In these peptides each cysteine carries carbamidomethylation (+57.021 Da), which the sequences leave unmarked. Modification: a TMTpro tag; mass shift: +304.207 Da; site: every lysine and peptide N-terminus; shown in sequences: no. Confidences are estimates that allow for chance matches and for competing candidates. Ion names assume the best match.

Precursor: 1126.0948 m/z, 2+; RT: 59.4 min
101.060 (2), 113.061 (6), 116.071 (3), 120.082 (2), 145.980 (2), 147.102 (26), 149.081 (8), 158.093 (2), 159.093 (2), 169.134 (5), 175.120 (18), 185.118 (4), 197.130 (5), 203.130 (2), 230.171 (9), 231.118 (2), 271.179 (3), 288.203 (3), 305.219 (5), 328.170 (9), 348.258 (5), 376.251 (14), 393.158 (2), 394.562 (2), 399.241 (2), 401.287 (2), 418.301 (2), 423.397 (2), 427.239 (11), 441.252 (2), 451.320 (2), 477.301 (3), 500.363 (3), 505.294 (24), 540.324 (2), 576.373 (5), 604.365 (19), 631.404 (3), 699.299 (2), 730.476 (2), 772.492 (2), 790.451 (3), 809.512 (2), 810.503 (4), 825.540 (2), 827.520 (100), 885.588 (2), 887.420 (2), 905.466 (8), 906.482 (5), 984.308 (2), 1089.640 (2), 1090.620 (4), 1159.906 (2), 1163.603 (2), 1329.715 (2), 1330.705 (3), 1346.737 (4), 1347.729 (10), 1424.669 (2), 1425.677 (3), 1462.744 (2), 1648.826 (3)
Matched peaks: y1 (175.120), y2 (288.203), y3 (401.287), y4 (500.363), y5 (631.404), y6 (730.476), y7 (827.520), y11 (1346.737), b1 (376.251), b2 (505.294), b3 (604.365), b4 (790.451), b5 (905.466), b9 (1424.669), y1-NH3 (158.093), y2-NH3 (271.179), y7-NH3 (810.503), a1 (348.258), a2 (477.301), a3 (576.373), int(PV-CO) (169.134), int(PV) (197.130), int(VM) (231.118), int(PVM) (328.170), int(PVMV) (427.239), int(PVMVI) (540.324), F immonium (120.082), W immonium (159.093), b9 isotope (1425.677)
Peptide: AEVWDQEFDPVMVILR 0.99
Molecular formula: C97[13C]7H160N22[15N]2O29S; Monoisotopic mass: 2250.1679 Da; Precursor error: +3.2 ppm; Bonds covered: 12 of 15; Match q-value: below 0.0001; Protein: E3 ubiquitin-protein ligase UBR3 (Ubr3, Q5U430); Position in protein: 856-871; Precursor neutral mass: 2250.175 Da; Order not fixed by the main ion series: Q6-D9

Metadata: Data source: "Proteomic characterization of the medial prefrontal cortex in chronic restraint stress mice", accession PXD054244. The sample is from Mus musculus. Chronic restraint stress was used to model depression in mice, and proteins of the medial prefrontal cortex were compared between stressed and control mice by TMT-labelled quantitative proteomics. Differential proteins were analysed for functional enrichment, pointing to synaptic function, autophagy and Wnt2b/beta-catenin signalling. Sample details: material: medial prefrontal cortex. Digestion of the proteins employed trypsin. Recorded on Orbitrap Fusion Lumos.